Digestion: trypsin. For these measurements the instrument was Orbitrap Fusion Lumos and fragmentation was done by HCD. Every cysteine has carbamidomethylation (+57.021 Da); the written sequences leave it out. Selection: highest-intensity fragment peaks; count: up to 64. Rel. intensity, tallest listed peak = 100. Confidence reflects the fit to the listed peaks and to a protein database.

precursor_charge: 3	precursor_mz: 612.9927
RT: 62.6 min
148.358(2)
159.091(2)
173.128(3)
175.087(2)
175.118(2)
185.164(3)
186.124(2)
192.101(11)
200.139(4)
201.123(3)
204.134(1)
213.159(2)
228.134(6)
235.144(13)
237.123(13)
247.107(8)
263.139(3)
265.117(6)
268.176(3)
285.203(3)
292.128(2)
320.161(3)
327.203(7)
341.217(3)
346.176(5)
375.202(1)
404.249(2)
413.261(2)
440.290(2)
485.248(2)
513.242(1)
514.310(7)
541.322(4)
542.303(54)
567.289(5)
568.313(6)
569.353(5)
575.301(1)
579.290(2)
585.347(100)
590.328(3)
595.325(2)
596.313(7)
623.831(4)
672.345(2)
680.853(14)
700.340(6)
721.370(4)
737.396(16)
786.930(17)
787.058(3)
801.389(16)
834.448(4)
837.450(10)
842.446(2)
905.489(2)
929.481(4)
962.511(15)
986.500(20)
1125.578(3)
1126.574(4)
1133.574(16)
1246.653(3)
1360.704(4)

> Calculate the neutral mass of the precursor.
Applying (m/z − 1.00728) × 3 yields 1835.956 Da.

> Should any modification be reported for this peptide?
Negative.

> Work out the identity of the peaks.
y1 +R 175.118, y5 700.340, y6 +T 801.389, y7 +K 929.481, y8 +G 986.500, y9 +F 1133.574, y9^2+ 567.289, y10 +L 1246.653, y10^2+ 623.831, y11 +N 1360.704, y11^2+ 680.853, y12^2+ +I 737.396, y13^2+ +V 786.930, y14^2+ +T 837.450, b2 +YT 265.117, y11-NH3^2+ 672.345, b2-H2O 247.107, b3-H2O 346.176, a2 237.123, internal-VIN 327.203, internal-INL 341.217, internal-NLF 375.202

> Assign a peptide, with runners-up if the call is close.
YTVINLFGKTSYQFR, probability 99%